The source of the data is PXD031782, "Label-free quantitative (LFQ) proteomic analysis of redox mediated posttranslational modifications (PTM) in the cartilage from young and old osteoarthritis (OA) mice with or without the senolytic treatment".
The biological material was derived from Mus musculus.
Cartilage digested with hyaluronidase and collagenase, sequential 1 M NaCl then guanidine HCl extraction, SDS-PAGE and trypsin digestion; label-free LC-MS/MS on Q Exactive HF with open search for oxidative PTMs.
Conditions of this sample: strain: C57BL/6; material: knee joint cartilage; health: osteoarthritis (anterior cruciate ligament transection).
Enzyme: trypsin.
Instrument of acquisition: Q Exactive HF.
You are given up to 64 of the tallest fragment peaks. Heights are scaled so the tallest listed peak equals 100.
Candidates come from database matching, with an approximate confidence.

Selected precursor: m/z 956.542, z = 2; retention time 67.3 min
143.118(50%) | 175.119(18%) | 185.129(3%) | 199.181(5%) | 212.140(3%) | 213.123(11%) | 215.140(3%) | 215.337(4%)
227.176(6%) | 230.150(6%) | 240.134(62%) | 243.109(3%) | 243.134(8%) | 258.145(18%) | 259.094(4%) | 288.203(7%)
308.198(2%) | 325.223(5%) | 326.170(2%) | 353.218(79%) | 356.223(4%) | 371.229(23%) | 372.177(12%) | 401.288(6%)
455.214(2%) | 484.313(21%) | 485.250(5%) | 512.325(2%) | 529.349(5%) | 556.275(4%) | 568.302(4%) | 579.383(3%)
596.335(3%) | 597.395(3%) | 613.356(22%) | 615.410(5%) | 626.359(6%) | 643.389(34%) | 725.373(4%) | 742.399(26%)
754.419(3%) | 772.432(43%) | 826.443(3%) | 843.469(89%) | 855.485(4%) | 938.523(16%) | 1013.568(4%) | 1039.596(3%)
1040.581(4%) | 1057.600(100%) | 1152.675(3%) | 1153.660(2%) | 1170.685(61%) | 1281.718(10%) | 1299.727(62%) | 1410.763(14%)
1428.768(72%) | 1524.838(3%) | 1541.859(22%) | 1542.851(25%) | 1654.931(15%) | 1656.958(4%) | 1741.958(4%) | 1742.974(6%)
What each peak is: 175.12 y1 +R, 288.20 y2 +L, 401.29 y3 +L, 529.35 y4 +Q, 643.39 y5 +N, 772.43 y6 +E, 843.47 y7 +A, 1057.60 y9 +TL, 1170.69 y10 +L, 1299.73 y11 +E, 1428.77 y12 +E, 1541.86 y13 +L, 1654.93 y14 +L, 1741.96 y15 +S, 258.15 b2 +(cam)-LS, 371.23 b3 +L, 484.31 b4 +L, 613.36 b5 +E, 742.40 b6 +E, 855.49 b7 +L, 626.36 y5-NH3, 754.42 y6-H2O, 826.44 y7-NH3, 1039.60 y9-H2O, 1040.58 y9-NH3, 1152.68 y10-H2O, 1153.66 y10-NH3, 1281.72 y11-H2O, 1410.76 y12-H2O, 1524.84 y13-NH3, 240.13 b2-H2O, 353.22 b3-H2O, 938.52 b8-H2O, 143.12 a1, 230.15 a2, 185.13 int(LA), 199.18 int(LL-CO), 215.14 int(LT), 227.18 int(LL), 243.11 int(NQ), 243.13 int(LE), 259.09 int(EE), 372.18 int(LEE), 1542.85 y13 M+1, 1742.97 y15 M+1
Assignment: (cam)-LSLLEELTLAENQLLR
P(correct): 85%
Modified residues: carbamidomethylation on the N-terminus
Theoretical neutral mass: 1911.0677 Da
Matched intensity: 93%
Backbone bonds with an ion: 14 of 15
From protein: Mimecan (Ogn, Q62000)
Position in protein: 166-181
Species: Mus musculus
Measured neutral mass: 1911.069 Da
Stretches of unproven order: T8-L9